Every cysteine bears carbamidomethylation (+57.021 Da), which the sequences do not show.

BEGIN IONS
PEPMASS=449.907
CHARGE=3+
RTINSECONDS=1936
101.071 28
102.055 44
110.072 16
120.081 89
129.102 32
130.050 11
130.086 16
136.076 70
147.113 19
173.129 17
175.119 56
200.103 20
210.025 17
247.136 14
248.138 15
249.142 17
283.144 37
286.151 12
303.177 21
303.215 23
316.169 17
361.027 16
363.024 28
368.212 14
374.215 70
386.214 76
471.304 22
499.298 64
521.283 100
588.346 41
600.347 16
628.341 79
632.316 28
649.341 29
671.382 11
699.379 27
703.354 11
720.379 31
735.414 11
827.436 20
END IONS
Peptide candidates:
- RTQLEAQFAQR (secure)
Mods: none
Formula: C57H94N20O18
Bonds covered: 8 of 10
Species: Ectocarpus siliculosus
Measured neutral mass: 1346.699 Da
Peak assignments: 101.07 (Q immonium), 102.06 (E immonium), 120.08 (F immonium), 175.12 (y1), 200.10 (internal AQ), 286.15 (y2-NH3), 303.18 (y2), 374.22 (y3), 386.21 (b3), 471.30 (a4), 499.30 (b4), 521.28 (y4), 600.35 (a5), 628.34 (b5), 632.32 (y5-NH3), 649.34 (y5), 671.38 (a6), 699.38 (b6), 703.35 (y6-NH3), 720.38 (y6), 827.44 (b7)

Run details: Sample organism: Ectocarpus siliculosus. Sample details: strain: Ec32; material: histones from isolated nuclei; extract: acid-extracted histones, SDS-PAGE gel band, protease digest. The enzyme used for digestion was trypsin. Instrument: Q Exactive HF-X, HCD.